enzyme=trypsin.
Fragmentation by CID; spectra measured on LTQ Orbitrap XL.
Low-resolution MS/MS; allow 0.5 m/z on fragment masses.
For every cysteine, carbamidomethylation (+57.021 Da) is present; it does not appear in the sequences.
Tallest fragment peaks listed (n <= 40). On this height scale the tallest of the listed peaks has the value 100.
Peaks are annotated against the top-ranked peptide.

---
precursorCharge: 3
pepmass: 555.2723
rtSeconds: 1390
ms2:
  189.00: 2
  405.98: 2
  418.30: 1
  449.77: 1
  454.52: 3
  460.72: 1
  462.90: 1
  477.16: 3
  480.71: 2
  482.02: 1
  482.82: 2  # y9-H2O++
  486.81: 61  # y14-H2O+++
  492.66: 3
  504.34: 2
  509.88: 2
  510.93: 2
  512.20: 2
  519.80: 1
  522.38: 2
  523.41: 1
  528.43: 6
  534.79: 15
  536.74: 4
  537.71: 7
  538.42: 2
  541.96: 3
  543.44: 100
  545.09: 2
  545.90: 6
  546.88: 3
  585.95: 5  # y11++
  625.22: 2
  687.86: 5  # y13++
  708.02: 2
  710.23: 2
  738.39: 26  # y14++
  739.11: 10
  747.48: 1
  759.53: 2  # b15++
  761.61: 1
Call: TSTGFSTGGAREEHVK - confident
Intensity explained: 34%
Cleavages seen: 4 of 15
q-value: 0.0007
Precursor neutral mass: 1662.795 Da
Stretches of unproven order: T1-S2, G4-F5, S6-V15